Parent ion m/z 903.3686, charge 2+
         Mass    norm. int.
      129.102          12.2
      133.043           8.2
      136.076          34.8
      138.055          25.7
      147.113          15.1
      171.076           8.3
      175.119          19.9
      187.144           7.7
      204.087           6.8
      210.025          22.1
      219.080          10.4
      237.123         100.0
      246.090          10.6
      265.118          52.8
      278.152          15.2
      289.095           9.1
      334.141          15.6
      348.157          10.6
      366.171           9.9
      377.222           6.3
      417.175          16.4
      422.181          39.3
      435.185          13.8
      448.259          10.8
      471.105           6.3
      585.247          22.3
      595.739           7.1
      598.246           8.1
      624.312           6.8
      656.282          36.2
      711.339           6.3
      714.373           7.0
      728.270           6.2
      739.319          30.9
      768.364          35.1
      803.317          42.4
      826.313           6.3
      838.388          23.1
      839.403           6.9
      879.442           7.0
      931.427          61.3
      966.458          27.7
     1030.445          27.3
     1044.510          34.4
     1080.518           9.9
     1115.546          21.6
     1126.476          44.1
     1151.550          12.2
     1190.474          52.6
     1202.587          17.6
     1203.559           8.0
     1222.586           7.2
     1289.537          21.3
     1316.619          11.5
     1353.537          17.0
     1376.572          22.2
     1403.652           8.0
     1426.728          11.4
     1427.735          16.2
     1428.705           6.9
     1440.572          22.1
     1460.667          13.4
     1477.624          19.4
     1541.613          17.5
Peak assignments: 175.12 (y1 +R) | 422.18 (y3 +SC[+57.0215]) | 585.25 (y4 +Y) | 656.28 (y5 +A) | 803.32 (y6 +M[+15.9949]) | 1030.45 (y8 +QV) | 1190.47 (y9 +C[+57.0215]) | 595.74 (y9++) | 1353.54 (y10 +Y) | 1440.57 (y11 +S) | 1541.61 (y12 +T) | 265.12 (b2 +TY) | 739.32 (y6-CH4SO) | 838.39 (y7-CH4SO) | 1126.48 (y9-CH4SO) | 1289.54 (y10-CH4SO) | 1376.57 (y11-CH4SO) | 1477.62 (y12-CH4SO) | 348.16 (b3-H2O) | 435.19 (b4-H2O) | 598.25 (b5-H2O) | 237.12 (a2) | 219.08 (internal-M[+15.9949]A) | 289.10 (internal-C[+57.0215]Q) | 133.04 (immonium C(cam)) | 136.08 (immonium Y)
Peptide: TYTSYC[+57.0215]QVM[+15.9949]AYSC[+57.0215]R (confidence 0.99)
Mods: carbamidomethylation on C6, oxidation on M9 and carbamidomethylation on C13 | Explained intensity: 57% | Bond coverage: 10 of 13 | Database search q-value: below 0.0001 | Species: Dicentrarchus labrax | Precursor neutral mass: 1804.723 Da | Residues the ladder does not order: T1-Y2, Q7-V8, S12-C13

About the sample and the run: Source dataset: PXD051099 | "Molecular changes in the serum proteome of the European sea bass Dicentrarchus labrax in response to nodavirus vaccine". The sample analysed here came from Dicentrarchus labrax. The sample: material: blood serum. Digest: trypsin. The peptides were measured on Orbitrap Exploris 480.